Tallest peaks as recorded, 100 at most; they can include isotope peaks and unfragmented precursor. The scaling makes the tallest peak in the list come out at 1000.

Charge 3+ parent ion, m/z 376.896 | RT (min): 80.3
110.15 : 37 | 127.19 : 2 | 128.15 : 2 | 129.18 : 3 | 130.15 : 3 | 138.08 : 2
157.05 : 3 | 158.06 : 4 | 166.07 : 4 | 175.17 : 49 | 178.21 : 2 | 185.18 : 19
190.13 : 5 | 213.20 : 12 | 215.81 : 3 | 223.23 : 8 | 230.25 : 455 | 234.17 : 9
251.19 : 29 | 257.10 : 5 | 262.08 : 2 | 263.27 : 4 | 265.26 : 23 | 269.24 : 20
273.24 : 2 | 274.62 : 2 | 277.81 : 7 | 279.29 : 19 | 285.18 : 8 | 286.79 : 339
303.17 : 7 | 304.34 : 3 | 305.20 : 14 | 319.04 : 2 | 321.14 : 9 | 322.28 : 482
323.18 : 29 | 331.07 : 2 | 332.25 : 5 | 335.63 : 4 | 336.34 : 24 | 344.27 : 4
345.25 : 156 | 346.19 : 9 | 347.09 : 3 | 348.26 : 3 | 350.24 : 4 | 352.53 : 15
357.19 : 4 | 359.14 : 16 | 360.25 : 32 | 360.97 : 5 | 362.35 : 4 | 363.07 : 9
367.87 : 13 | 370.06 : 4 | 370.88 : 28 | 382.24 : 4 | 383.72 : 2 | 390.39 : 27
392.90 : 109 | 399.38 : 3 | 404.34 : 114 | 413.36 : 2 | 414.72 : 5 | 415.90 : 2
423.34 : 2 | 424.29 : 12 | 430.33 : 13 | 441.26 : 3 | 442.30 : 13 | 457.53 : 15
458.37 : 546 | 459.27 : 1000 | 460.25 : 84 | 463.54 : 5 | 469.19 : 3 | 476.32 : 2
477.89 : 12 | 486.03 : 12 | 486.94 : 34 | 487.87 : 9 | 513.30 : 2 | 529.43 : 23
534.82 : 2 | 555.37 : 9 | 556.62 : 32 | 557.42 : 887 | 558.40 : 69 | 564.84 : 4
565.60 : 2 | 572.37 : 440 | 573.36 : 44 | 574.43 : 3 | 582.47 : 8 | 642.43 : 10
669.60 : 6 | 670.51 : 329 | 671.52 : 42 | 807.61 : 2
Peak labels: 175.17 (y1 +R) | 322.28 (y2 +F) | 459.27 (y3 +H) | 572.37 (y4 +L) | 286.79 (y4^2) | 392.90 (y6^2 +LV) | 345.25 (b1 +[+229.1629]-D) | 458.37 (b2 +L) | 557.42 (b3 +V) | 670.51 (b4 +L) | 404.34 (b5^2 +H) | 529.43 (a3) | 110.15 (imm(H)) | 460.25 (y3 isotope) | 558.40 (b3 isotope) | 573.36 (y4 isotope)
Top candidate: [+229.1629]-DLVLHFR, very high, 99%
Mods: a TMT 6/10/11-plex tag on the N-terminus
Molecular formula: C50[13C]4H86N13[15N]O12
Intensity explained: 80%
Cleavages seen: 6 of 6
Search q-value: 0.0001

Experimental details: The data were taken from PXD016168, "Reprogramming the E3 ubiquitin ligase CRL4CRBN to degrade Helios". Organism(s): Homo sapiens. The sample: run type: fraction series; strain: Jurkat; material: cells; health: T-cell acute lymphoblastic leukemia cell line; time: 4 hours; tmt channels: vehicle (DMSO) x3, ALV1 1 µM, ALV2 1 µM; fraction: 14. Proteins were digested with trypsin. These are CID spectra acquired on Orbitrap Fusion Lumos. The fragment scans are low resolution (about ±0.5 m/z).